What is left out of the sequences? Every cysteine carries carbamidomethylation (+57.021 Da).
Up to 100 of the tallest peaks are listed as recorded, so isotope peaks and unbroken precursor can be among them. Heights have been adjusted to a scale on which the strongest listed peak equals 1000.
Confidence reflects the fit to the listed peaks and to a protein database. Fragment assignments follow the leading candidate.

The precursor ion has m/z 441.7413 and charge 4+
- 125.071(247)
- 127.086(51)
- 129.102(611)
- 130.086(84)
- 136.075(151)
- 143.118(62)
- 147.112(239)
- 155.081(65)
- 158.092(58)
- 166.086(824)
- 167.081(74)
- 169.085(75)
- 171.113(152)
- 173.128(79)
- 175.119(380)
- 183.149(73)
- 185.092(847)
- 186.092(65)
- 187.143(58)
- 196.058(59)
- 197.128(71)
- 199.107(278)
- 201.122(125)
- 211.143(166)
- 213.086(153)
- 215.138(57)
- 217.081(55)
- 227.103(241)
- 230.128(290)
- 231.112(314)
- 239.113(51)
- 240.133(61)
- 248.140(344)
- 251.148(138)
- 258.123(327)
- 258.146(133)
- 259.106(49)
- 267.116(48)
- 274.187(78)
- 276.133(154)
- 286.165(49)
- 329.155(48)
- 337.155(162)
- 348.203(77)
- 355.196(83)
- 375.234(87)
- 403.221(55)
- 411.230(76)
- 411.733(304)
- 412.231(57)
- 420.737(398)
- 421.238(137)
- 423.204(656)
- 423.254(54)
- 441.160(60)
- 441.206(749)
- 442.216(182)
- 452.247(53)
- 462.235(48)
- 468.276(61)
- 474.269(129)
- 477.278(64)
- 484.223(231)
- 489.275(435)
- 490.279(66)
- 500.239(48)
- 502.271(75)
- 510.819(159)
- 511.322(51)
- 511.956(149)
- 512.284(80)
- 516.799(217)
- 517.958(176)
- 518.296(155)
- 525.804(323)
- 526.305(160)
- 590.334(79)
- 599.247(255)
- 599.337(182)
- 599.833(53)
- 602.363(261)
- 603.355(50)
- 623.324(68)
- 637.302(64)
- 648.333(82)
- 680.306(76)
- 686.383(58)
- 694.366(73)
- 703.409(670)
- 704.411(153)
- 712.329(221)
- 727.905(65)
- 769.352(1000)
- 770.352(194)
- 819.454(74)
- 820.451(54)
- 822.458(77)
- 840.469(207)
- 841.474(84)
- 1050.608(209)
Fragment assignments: y1 +R (175.119), y2 +V (274.187), y3 +T (375.234), y4 +N (489.275), y5 +I (602.363), y6 +T (703.409), y7 +H (840.469), y7^2 (420.737), y8^2 +L (477.278), y9 +P (1050.608), y9^2 (525.804), y10^2 +F (599.337), y12^2 +EK (727.905), y13^3 +P (517.958), b2 +DP (213.086), y1-17 (158.092), y6-17 (686.383), y7-18 (822.458), y7-18^2 (411.733), y8-18^2 (468.276), y9-18^2 (516.799), y10-18^2 (590.334), a2 (185.092), int PLH (348.203), int PEK (355.196), int PPEK (452.247), y7-18^2 13C (412.231), y7^2 13C (421.238), y4 13C (490.279), y13^3 13C (518.296), y9^2 13C (526.305), y10^2 13C (599.833), y6 13C (704.411), y7 13C (841.474)
Putative peptide: DPPEKFPLHTINTVR (0.99)
Elemental formula: C80H126N22O23
Error: -0.3 ppm
Share of listed intensity explained: 37%
Bonds covered: 12 of 14
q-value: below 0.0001
Observed mass: 1762.936 Da

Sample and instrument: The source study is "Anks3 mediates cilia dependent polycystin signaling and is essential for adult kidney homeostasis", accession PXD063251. The sample comes from Mus musculus. Recorded for this sample: strain: Pkd1 flox/flox; Pax8rtTA; TetOCre; material: primary kidney cell culture; extract: anti-Anks3 immunoprecipitate, 75 kDa gel band. Protease: trypsin. Source instrument: Q Exactive Plus.